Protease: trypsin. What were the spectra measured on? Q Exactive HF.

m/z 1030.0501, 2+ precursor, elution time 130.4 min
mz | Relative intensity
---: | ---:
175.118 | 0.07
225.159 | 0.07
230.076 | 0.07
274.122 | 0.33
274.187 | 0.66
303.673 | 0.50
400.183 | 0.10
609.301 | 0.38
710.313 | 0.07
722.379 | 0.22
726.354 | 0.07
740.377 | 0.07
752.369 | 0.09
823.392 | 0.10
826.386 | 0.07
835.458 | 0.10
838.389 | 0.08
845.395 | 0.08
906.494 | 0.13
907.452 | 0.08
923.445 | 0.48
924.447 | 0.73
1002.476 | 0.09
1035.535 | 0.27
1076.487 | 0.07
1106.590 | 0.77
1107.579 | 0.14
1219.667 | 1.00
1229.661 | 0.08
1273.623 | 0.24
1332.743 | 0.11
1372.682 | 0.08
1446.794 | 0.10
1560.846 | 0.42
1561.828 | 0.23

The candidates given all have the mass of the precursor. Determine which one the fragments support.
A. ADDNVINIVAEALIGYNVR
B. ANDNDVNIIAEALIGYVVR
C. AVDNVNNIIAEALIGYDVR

C, which is AVDNVNNIIAEALIGYDVR.

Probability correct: 90%
Assignments:
| m/z | ion |
|---|---|
| 175.118 | y1 |
| 274.187 | y2 |
| 609.301 | y5 |
| 722.379 | y6 |
| 835.458 | y7 |
| 906.494 | y8 |
| 1035.535 | y9 |
| 1106.590 | y10 |
| 1219.667 | y11 |
| 1332.743 | y12 |
| 1446.794 | y13 |
| 1560.846 | y14 |
| 400.183 | b4 |
| 710.313 | b7-NH3 |
| 823.392 | b8-NH3 |
| 230.076 | int(DN) |